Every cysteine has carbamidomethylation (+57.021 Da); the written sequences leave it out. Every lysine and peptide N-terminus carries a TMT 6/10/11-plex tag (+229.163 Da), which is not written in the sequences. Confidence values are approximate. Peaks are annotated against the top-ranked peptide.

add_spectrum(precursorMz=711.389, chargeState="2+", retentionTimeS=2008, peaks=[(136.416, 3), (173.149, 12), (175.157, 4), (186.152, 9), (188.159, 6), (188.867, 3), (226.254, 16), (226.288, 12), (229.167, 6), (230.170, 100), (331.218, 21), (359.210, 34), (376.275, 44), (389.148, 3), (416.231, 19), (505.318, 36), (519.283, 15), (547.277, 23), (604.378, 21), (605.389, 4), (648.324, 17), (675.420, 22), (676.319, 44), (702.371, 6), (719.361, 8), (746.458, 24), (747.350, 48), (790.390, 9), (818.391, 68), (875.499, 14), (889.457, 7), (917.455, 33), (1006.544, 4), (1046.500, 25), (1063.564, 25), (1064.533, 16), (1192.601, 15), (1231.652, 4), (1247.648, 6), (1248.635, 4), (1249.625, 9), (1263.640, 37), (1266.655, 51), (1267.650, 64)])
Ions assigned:
y1 +K 376.275
y2 +E 505.318
y3 +V 604.378
y4 +A 675.420
y5 +A 746.458
y6 +E 875.499
y7 +M 1006.544
y8 +G 1063.564
b1 +E 359.210
b2 +G 416.231
b3 +M 547.277
b4 +E 676.319
b5 +A 747.350
b6 +A 818.391
b7 +V 917.455
b8 +E 1046.500
a1 331.218
a3 519.283
a4 648.324
a5 719.361
a6 790.390
a7 889.457
prec-H2O++ 702.371
int. GMEA 389.148
tag ion 230.170
Best candidate: EGMEAAVEK, 0.99
Theoretical neutral mass: 1420.7638 Da | Backbone bonds with an ion: 8 of 8 | Protein match: 5'-3' exoribonuclease 2 (XRN2, Q9H0D6) | Protein positions: 124-132 | Protein's organism: Homo sapiens | Precursor neutral mass: 1420.763 Da | Order not fixed by the main ion series: none

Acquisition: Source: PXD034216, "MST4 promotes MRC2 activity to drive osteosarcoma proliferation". The biological source of the sample is Homo sapiens. Recorded for this sample: strain: SaOS-2; material: osteosarcoma cells; tmt mix: MST4 overexpression and empty vector control, three replicates each. Peptides were generated by digestion with trypsin. The instrument was Orbitrap Fusion, and the fragmentation method was HCD.